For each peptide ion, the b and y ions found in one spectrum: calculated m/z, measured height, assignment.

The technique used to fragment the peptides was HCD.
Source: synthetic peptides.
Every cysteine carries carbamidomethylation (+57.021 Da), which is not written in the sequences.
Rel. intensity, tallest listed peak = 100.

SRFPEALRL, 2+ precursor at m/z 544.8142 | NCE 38
132.102 7 y1
244.140 39 b2
288.203 7 y2
309.156 2 b5++
344.674 5 b6++
349.713 24 y6++
391.209 14 b3
401.287 4 y3
423.248 6 y7++
472.324 31 y4
479.267 21 b8++
501.298 4 y8++
601.367 17 y5
617.304 54 b5
688.341 65 b6
698.420 100 y6
801.425 30 b7
845.488 58 y7

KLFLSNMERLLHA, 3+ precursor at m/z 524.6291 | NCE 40
227.114 100 y2
242.186 11 b2
340.198 9 y3
389.255 6 b3
453.282 4 y4
482.252 4 b8++
492.258 6 y8++
502.339 4 b4
535.774 22 y9++
560.303 19 b9++
592.316 15 y10++
609.383 11 y5
616.845 11 b10++
665.850 19 y11++
673.387 4 b11++
722.392 6 y12++
738.426 19 y6
869.466 19 y7
963.497 9 b8
983.509 26 y8
1070.541 85 y9
1183.625 26 y10

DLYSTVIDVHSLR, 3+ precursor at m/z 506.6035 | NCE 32
175.119 10 y1
229.118 55 b2
256.651 10 y4++
288.203 2 y2
306.185 15 y5++
363.698 12 y6++
375.235 27 y3
392.182 10 b3
420.240 45 y7++
469.775 30 y8++
479.214 2 b4
512.294 50 y4
520.298 30 y9++
563.814 38 y10++
611.362 43 y5
645.346 18 y11++
726.389 100 y6
839.473 98 y7
938.542 30 y8
1039.589 10 y9
1126.621 5 y10

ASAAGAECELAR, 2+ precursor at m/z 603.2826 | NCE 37
159.076 25 b2
175.119 22 y1
230.114 33 b3
246.156 14 y2
301.151 6 b4
358.172 3 b5
359.240 17 y3
389.182 2 y6++
424.700 2 y7++
488.283 13 y4
488.729 1 y9++
648.313 45 y5
777.356 39 y6
848.393 26 y7
905.415 100 y8
976.452 42 y9
1047.489 13 y10
1134.521 2 y11

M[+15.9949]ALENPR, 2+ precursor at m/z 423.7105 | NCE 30
175.119 19 y1
219.080 33 b2
272.172 33 y2
314.674 2 y5++
332.164 16 b3
386.215 39 y3
515.257 98 y4
628.341 100 y5
699.378 43 y6

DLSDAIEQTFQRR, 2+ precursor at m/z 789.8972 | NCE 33
175.119 16 y1
229.118 11 b2
316.150 3 b3
418.230 19 y6++
431.177 7 b4
482.752 4 y7++
502.214 18 b5
539.294 3 y8++
574.812 100 y9++
615.298 4 b6
632.326 5 y10++
675.842 8 y11++
707.395 3 y5
732.384 87 y12++
744.341 2 b7
835.453 3 y6
964.496 3 y7
1404.675 5 b12

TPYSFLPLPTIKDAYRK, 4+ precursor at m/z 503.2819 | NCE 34
147.113 4 y1
199.108 8 b2
269.161 2 y4++
362.171 2 b3
364.545 9 y9+++
390.722 4 y6++
434.591 3 y11+++
447.264 5 y7++
449.203 5 b4
466.277 2 y3
497.788 8 y8++
537.314 18 y4
546.314 100 y9++
596.271 15 b5
602.856 7 y10++
651.382 22 y11++
652.341 14 y5
709.356 26 b6
780.436 11 y6
893.520 5 y7
994.568 3 y8
1091.621 6 y9

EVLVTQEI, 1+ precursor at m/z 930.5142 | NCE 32
132.102 12 y1
229.118 84 b2
261.145 9 y2
342.202 100 b3
389.203 12 y3
441.271 27 b4
490.251 14 y4
542.318 10 b5
670.377 4 b6
799.420 5 b7

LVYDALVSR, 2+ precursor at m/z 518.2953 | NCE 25
213.160 43 b2
262.151 4 y2
361.219 7 y3
376.223 2 b3
412.219 11 y7++
461.753 1 y8++
474.303 8 y4
491.250 2 b4
545.341 14 y5
562.287 2 b5
660.367 20 y6
675.371 1 b6
823.431 100 y7
922.499 6 y8

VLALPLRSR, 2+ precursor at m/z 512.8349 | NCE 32
175.119 30 y1
213.160 83 b2
262.151 8 y2
284.197 100 b3
314.698 37 y5++
371.240 27 y6++
397.281 3 b4
406.759 32 y7++
463.301 55 y8++
628.389 99 y5
741.473 14 y6
763.519 5 b7
812.510 51 y7
850.551 7 b8
925.594 6 y8

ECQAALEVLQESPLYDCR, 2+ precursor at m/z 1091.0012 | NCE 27
175.119 6 y1
290.081 13 b2
335.150 59 y2
418.139 18 b3
450.177 38 y3
489.176 24 b4
560.213 46 b5
613.240 24 y4
673.297 41 b6
726.324 3 y5
802.340 41 b7
823.377 94 y6
901.408 51 b8
910.409 100 y7
946.465 3 y16++
1014.492 26 b9
1039.451 64 y8
1142.551 8 b10
1167.510 84 y9
1271.594 15 b11
1280.594 99 y10
1358.626 4 b12
1379.662 58 y11
1508.705 62 y12
1568.762 2 b14
1621.789 34 y13
1692.826 18 y14
1763.863 10 y15

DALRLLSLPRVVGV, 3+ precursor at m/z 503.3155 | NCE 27
118.086 7 y1
175.108 11 y2
187.071 5 b2
313.703 22 y6++
341.716 2 b6++
370.245 2 y7++
385.232 7 b7++
441.774 1 b8++
456.257 3 b4
529.346 2 y5
568.351 4 b10++
569.341 10 b5
604.896 4 y11++
617.885 7 b11++
626.398 100 y6
661.438 20 y12++
667.419 32 b12++
682.425 7 b6
695.930 36 b13++
739.482 4 y7
769.457 33 b7
826.515 15 y8
882.541 9 b8

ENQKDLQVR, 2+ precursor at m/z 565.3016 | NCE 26
175.119 24 y1
244.093 11 b2
274.187 18 y2
372.151 10 b3
379.730 9 y6++
402.246 22 y3
443.759 20 y7++
500.780 49 y8++
515.330 52 y4
615.273 13 b5
630.357 100 y5
728.357 3 b6
758.452 58 y6
856.416 2 b7
886.510 19 y7
955.484 5 b8

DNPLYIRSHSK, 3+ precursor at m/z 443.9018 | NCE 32
147.113 6 y1
230.077 22 b2
234.145 15 y2
364.214 5 y6++
371.204 2 y3
436.735 6 b7++
445.746 29 y7++
458.236 2 y4
502.288 33 y8++
550.814 100 y9++
614.337 7 y5
727.421 11 y6
872.462 5 b7
890.484 39 y7
1003.568 15 y8